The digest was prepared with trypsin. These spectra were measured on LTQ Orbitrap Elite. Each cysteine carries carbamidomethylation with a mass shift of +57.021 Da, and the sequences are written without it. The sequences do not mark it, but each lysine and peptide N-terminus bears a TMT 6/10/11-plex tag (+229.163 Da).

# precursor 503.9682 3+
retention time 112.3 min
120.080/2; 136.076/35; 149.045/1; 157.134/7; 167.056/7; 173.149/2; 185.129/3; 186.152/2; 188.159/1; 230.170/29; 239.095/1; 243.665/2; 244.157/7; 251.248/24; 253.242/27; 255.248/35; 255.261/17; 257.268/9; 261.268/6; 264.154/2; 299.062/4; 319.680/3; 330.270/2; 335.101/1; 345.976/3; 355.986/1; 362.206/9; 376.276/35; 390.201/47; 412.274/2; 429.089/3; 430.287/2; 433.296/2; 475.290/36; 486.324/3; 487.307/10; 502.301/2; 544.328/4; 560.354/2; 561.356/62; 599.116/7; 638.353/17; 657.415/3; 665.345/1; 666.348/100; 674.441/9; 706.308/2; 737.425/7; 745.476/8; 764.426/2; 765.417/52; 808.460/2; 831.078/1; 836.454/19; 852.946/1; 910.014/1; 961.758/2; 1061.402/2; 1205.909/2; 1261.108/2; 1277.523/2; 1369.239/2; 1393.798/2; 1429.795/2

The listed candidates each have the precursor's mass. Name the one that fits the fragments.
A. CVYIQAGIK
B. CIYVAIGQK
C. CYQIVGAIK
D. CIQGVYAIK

B

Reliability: high
Peak identities: 666.348 -> b3; 561.356 -> y3; 765.417 -> b4; 390.201 -> b1; 475.290 -> a2; 376.276 -> y1; 136.076 -> imm Y; 230.170 -> whole tag; 836.454 -> b5; 638.353 -> a3; 487.307 -> y2-NH3; 674.441 -> y4; 362.206 -> a1; 745.476 -> y5; 157.134 -> int AI-CO; 737.425 -> a4; 244.157 -> y2-NH3^2; 544.328 -> y3-NH3; 486.324 -> y2-H2O; 185.129 -> int AI; 657.415 -> y4-NH3; 808.460 -> a5